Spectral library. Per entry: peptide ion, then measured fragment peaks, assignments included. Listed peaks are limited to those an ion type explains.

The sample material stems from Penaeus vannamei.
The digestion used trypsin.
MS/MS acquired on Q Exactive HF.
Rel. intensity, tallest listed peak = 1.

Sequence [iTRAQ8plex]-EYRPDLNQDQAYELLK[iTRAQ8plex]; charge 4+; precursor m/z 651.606
1) (101.071 0.06) = immonium Q
2) (102.055 0.12) = immonium E
3) (136.076 0.76) = immonium Y
4) (207.112 0.06) = internal-AY-28
5) (235.108 0.05) = internal-AY
6) (244.091 0.05) = internal-QD
7) (265.117 0.05) = internal-YE-28
8) (282.703 0.06) = y2(2+)
9) (293.113 0.14) = internal-YE
10) (305.209 0.09) = cleaved tag
11) (377.211 0.04) = b3(2+)
12) (434.252 0.15) = b1
13) (451.316 1.00) = y1
14) (483.252 0.11) = b5(2+)
15) (539.794 0.09) = b6(2+)
16) (564.400 0.44) = y2
17) (596.815 0.15) = b7(2+)
18) (660.845 0.14) = b8(2+)
19) (677.484 0.17) = y3
20) (709.846 0.04) = b9-17(2+)
21) (718.358 0.49) = b9(2+)
22) (753.415 0.04) = b3
23) (773.378 0.03) = b10-18(2+)
24) (773.882 0.05) = b10-17(2+)
25) (782.387 0.60) = b10(2+)
26) (806.531 0.08) = y4
27) (808.899 0.04) = b11-18(2+)
28) (809.397 0.08) = b11-17(2+)
29) (817.908 0.78) = b11(2+)
30) (890.929 0.03) = b12-17(2+)
31) (899.437 0.14) = b12(2+)
32) (955.460 0.03) = b13-17(2+)
33) (963.960 0.26) = b13(2+)
34) (969.587 0.04) = y5
35) (1435.703 0.03) = b9
Assignment confidence: high

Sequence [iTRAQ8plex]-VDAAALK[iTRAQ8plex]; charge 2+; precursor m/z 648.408
1) (305.209 0.52) = cleaved tag
2) (376.284 0.20) = a1
3) (404.276 1.00) = b1
4) (451.315 0.74) = y1
5) (519.304 0.77) = b2
6) (562.352 0.09) = a3
7) (564.400 0.24) = y2
8) (590.340 0.28) = b3
9) (635.437 0.16) = y3
10) (661.379 0.34) = b4
11) (706.471 0.11) = y4
12) (732.416 0.59) = b5
13) (777.510 0.33) = y5
14) (845.501 0.29) = b6
15) (892.537 0.33) = y6
Assignment confidence: high

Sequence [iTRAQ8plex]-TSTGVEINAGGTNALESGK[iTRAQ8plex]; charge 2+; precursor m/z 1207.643
1) (305.208 0.43) = cleaved tag
2) (406.257 0.49) = b1
3) (451.315 0.61) = y1
4) (493.290 0.27) = b2
5) (508.335 0.33) = y2
6) (594.338 0.17) = b3
7) (595.369 0.61) = y3
8) (651.357 0.35) = b4
9) (750.426 0.63) = b5
10) (851.475 0.18) = a6
11) (879.463 0.98) = b6
12) (908.526 1.00) = y6
13) (992.544 0.28) = b7
14) (1106.600 0.25) = b8
Assignment confidence: high

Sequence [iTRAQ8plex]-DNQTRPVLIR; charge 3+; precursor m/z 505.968
1) (101.071 0.07) = immonium Q
2) (112.087 0.12) = immonium R-17
3) (158.092 0.13) = y1-17
4) (175.119 1.00) = y1
5) (271.176 0.07) = y2-17
6) (288.202 0.07) = y2
7) (299.206 0.10) = y5(2+)
8) (401.280 0.07) = y3
9) (420.237 0.49) = b1
10) (427.772 0.06) = y7(2+)
11) (460.245 0.13) = b5(2+)
12) (500.289 0.08) = precursor-17(3+)
13) (534.275 0.18) = b2
14) (548.831 0.80) = y9(2+)
15) (558.303 0.29) = b7(2+)
16) (597.408 0.68) = y5
17) (606.343 0.22) = b8-17(2+)
18) (614.851 0.43) = b8(2+)
19) (671.388 0.10) = b9(2+)
20) (736.484 0.13) = y6-17
21) (837.526 0.13) = y7-17
22) (854.554 0.22) = y7
Assignment confidence: high